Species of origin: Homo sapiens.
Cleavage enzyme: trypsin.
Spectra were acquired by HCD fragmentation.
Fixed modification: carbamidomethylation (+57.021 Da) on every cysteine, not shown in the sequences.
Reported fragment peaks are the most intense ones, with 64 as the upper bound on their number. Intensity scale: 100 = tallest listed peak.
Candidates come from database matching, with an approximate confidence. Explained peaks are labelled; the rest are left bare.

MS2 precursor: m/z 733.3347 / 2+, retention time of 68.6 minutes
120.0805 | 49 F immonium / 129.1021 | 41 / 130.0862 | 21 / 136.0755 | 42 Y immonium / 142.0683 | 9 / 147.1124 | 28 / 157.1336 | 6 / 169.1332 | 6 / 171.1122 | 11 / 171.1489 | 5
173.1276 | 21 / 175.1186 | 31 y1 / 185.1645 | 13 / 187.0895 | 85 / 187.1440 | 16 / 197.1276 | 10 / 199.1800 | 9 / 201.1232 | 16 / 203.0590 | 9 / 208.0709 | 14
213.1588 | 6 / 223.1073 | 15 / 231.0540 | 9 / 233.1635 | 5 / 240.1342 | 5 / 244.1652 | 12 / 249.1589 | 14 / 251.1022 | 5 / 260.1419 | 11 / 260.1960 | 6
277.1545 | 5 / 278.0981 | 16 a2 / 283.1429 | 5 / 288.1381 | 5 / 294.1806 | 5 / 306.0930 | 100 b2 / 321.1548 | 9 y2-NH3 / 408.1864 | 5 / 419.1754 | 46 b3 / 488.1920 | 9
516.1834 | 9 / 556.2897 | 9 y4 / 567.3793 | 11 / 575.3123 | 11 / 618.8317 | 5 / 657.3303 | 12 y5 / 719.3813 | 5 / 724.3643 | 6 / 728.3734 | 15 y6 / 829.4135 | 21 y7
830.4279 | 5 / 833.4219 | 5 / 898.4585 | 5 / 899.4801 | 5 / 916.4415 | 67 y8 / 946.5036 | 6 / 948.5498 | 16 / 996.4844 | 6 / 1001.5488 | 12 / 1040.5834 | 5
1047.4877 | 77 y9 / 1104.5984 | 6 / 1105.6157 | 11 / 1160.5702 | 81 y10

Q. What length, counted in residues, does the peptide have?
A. Its length is 12 residues.

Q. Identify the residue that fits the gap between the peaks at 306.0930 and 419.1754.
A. Here the gap is 113.0824, a match for leucine or isoleucine (L/I) with its residue mass of 113.0841.

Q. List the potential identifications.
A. [+43.0058]-MMLMSTATAFYR
Assignment confidence: confident

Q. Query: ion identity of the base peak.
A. For m/z 306.0930, the assignment is b2: the first 2 residues (MM), charge 1+.

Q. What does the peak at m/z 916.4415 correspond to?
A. m/z: 916.4415 | Ion: y8 | Description: the last 8 residues (STATAFYR), charge 1+

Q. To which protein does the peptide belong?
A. Microsomal glutathione S-transferase 1 (MGST1, P10620), residues 27 to 38.

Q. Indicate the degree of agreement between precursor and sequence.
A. Calculation gives m/z 733.3355, hence an error of -1.0 ppm.